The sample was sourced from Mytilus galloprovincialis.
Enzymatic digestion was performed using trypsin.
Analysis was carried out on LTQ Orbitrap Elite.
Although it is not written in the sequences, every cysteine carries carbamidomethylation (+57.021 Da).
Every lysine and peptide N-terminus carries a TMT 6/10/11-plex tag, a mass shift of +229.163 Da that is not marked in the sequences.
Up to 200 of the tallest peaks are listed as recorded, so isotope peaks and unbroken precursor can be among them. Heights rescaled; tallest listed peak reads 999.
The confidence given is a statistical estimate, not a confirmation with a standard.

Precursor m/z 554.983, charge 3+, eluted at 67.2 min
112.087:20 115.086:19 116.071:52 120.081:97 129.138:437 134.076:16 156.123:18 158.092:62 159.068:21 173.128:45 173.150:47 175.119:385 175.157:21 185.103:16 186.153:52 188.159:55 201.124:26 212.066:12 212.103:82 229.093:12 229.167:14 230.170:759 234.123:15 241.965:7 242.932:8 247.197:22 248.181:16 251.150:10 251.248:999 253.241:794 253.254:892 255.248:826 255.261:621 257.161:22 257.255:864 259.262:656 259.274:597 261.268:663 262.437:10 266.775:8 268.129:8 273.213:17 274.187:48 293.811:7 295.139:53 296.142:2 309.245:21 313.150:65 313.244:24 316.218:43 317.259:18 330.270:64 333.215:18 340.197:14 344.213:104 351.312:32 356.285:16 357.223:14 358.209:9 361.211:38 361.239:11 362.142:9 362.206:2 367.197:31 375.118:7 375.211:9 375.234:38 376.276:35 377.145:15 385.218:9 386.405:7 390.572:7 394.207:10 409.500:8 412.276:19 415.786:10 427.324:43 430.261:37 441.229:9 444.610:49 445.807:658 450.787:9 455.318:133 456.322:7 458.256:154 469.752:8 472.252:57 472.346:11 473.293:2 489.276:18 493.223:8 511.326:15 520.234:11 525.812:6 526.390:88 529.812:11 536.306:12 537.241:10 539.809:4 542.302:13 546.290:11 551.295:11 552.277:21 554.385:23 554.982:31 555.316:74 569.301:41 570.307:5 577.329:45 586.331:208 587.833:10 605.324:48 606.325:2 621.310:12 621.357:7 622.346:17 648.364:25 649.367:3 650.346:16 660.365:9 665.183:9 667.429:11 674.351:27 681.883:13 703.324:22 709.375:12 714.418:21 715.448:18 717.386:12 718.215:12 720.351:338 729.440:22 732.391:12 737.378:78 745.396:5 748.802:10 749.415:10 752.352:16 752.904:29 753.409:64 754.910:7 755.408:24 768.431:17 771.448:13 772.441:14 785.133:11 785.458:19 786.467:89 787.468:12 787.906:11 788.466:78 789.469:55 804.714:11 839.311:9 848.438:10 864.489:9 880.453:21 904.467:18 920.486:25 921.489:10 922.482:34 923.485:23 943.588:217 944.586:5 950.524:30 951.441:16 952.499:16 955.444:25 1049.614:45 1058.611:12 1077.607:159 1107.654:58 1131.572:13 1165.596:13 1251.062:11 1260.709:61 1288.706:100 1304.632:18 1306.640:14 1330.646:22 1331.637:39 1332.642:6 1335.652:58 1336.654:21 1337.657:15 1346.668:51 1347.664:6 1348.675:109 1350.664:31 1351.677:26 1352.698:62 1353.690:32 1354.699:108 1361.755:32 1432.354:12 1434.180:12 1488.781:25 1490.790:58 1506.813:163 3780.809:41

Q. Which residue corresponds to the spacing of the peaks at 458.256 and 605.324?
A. The gap amounts to 147.068; the matching residue is phenylalanine (F) at residue mass 147.068.

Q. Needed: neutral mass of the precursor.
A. Take the m/z, subtract 1.00728, multiply what remains by 3, and you get 1661.927 Da.

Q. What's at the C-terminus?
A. Residue: arginine (R).

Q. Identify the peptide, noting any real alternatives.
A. NNFDKPNTVR
Est. probability: 99%

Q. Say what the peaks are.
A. immonium R-NH3 = 112.09, immonium F = 120.08, tag reporter = 129.14, y(1)-NH3 = 158.09, y(1) = 175.12, intact tag = 230.17, y(2)-NH3 = 257.16, y(2) = 274.19, a(1) = 316.22, b(1) = 344.21, y(3)-H2O = 357.22, y(3)-NH3 = 358.21, y(3) = 375.23, a(2) = 430.26, b(2)-NH3 = 441.23, b(2) = 458.26, y(4)-NH3 = 472.25, y(4) = 489.28, y(7) 2+ = 529.81, parent 3+ = 554.98, y(5)-NH3 = 569.30, y(5)-NH3 iso1 = 570.31, a(3) = 577.33, y(5) = 586.33, b(6) 2+ = 587.83, b(3) = 605.32, b(3) iso1 = 606.33, y(9) 2+ = 660.37, b(4)-NH3 = 703.32, b(4) = 720.35, y(6) = 943.59, y(6) iso1 = 944.59, a(5) = 1049.61, y(7) = 1058.61, b(5) = 1077.61, a(7) = 1260.71, b(7) = 1288.71

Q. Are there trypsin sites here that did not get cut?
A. No, none.

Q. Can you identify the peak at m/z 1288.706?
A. You are looking at b(7) at m/z 1288.706, which corresponds to the first 7 residues (NNFDKPN), charge 1+.

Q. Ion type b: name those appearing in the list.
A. b1, b2, b3, b4, b5, b6 and b7.